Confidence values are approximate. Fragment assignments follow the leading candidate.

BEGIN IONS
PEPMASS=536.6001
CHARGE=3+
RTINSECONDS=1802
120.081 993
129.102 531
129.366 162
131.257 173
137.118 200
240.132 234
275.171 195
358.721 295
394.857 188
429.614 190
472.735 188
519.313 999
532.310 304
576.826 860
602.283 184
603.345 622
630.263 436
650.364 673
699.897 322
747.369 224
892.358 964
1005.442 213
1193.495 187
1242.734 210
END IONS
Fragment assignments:
y2 +QK	275.171
y4 +EK	532.310
y5 +A	603.345
y6++ +L	358.721
b5	630.263
b7 +FD	892.358
b8 +L	1005.442
y1-H2O	129.102
imm F	120.081
Candidate: [Gln->pyro-Glu]-QFAHYFDLAEKQK [probable]
Chemical formula: C76H106N18O21; Monoisotopic mass: 1606.7780 Da; Intensity explained: 48%; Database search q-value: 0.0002; Protein match: Small ribosomal subunit protein uS4 (rpsD, A0A4P9CAH6); Position in protein: 74-86; Residues the ladder does not order: Q1-Y5, F6-D7, E10-K11, Q12-K13

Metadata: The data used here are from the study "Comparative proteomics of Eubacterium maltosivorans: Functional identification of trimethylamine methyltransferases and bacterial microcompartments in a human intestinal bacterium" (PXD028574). Sample from Eubacterium maltosivorans. The sample: material: cells; medium: basal medium with 2.5 g/L peptone and 2.5 g/L yeast extract; time: late exponential phase. The enzyme used for digestion was trypsin. For these measurements the instrument was Orbitrap Exploris 480 and fragmentation was done by HCD.